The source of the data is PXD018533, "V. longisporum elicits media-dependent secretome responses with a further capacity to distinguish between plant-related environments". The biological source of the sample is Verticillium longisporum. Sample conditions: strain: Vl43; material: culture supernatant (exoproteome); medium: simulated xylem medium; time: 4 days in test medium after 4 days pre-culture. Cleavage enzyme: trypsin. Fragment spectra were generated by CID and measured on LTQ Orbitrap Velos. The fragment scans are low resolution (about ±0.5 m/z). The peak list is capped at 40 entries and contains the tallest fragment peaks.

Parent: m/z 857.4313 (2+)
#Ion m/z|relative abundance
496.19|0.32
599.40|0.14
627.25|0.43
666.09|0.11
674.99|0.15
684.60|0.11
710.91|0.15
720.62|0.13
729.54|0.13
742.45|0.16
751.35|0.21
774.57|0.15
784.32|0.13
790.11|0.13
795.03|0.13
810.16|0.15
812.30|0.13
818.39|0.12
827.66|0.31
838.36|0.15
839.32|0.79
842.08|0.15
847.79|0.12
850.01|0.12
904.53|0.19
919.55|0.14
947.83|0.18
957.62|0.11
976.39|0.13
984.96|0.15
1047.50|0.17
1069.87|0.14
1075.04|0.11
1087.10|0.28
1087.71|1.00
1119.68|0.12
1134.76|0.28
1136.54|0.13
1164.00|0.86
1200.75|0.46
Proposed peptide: DIITALPGN(deam)ADEIENK, 50%; else something unlisted, 50%
Neutral mass: 1712.848 Da
Identified fragments: 496.19: y9^2+ or b5-H2O, 599.40: a6, 627.25: b6, 818.39: y7, 1087.71: y10, 1200.75: y11